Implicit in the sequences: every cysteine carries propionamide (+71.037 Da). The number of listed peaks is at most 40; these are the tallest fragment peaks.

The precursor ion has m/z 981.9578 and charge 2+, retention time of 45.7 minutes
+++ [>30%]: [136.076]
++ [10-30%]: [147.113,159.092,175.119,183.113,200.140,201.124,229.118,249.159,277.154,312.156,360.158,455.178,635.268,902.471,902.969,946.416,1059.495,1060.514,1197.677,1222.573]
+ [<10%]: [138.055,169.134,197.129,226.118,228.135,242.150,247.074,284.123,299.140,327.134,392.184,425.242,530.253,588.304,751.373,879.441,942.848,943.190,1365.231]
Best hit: QVEDYPVDIYYLMDLS
Match confidence: medium
Other contenders: QVEDYPVDLYYLMDLS (very low)
These differ only by I and L, which have the same mass.
Measured neutral mass: 1961.901 Da
Peak identities for the leading candidate:
  136.076 Imm-Y
  201.124 y2-H2O
  312.156 int. PVD
  1059.495 b9
  946.416 b8
  360.158 int. LMD
  1222.573 b10
  635.268 b5
  455.178 b4-NH3
  200.140 a2
  425.242 int. PVDI
  588.304 int. PVDIY
  392.184 int. DIY
  751.373 int. PVDIYY
  228.135 b2

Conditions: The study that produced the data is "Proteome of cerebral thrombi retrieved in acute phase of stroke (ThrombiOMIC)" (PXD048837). The sample derives from Homo sapiens. The sample: material: cerebral thrombus; clinical group: acute ischemic stroke with large vessel occlusion; treatment: mechanical thrombectomy; extract: gel portion 130-40 kDa, in-gel tryptic digest. The proteins underwent trypsin digestion. Instrument: Q Exactive; fragmentation: HCD.